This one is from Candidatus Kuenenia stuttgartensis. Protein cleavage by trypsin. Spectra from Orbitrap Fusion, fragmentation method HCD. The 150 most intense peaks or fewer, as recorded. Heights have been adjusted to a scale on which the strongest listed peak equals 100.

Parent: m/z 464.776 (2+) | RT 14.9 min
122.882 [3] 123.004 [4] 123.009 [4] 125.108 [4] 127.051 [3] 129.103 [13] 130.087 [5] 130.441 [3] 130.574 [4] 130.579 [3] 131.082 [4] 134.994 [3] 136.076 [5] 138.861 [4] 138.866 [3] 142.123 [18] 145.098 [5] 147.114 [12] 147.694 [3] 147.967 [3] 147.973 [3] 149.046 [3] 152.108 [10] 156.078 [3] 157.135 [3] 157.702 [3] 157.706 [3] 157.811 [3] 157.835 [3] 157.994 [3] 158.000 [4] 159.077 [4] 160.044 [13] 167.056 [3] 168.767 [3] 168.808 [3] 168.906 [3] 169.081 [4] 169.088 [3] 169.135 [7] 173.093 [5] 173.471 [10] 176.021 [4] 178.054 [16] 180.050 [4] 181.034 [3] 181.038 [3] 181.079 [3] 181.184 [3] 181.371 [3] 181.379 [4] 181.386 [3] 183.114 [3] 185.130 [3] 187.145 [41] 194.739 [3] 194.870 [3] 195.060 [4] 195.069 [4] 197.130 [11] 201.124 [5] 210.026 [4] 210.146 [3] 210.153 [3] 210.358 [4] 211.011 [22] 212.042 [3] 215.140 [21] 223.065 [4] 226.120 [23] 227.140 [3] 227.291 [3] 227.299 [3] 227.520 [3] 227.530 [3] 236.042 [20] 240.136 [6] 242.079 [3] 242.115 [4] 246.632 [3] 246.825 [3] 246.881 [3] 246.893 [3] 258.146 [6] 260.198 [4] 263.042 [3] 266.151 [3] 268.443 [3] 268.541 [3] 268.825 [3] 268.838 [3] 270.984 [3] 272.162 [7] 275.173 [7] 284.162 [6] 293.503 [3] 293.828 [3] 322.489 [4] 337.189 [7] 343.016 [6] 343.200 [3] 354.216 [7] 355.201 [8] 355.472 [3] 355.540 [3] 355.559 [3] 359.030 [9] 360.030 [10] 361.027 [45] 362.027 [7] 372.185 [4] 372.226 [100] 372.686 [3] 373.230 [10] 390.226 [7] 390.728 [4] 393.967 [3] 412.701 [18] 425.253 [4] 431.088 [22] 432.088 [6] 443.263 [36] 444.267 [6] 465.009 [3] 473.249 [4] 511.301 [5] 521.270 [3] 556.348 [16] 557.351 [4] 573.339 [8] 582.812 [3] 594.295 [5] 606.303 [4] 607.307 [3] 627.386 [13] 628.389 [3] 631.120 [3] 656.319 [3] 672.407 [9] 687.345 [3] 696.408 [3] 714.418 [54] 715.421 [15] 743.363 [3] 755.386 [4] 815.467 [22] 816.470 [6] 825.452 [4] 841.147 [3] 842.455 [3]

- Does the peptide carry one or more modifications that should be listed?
  No, none to report.

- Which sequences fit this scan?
  LTSAIAPQK
Estimated confidence: almost certain
Could also be: none found

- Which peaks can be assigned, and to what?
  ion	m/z
y1-H2O	129.103
y1-NH3	130.087
SA-CO internal	131.082
y1	147.114
AI-CO internal	157.135
SA internal	159.077
AI internal	185.130
a2	187.145
b2-H2O	197.130
b2	215.140
PQ internal	226.120
y2-NH3	258.146
SAI internal	272.162
y2	275.173
b3-H2O	284.162
SAIA internal	343.200
y3-H2O	354.216
b4-H2O	355.201
y3	372.226
y3 M+1	373.230
y4-H2O	425.253
y4	443.263
y4 M+1	444.267
y5	556.348
y5 M+1	557.351
y6	627.386
y6 M+1	628.389
y7-H2O	696.408
y7	714.418
y7 M+1	715.421
y8	815.467
y8 M+1	816.470

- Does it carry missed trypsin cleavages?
  No, none.

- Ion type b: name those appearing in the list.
  b2.

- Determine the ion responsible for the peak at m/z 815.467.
  The peak at m/z 815.467 comes from y8, that is, the last 8 residues (TSAIAPQK), charge 1+.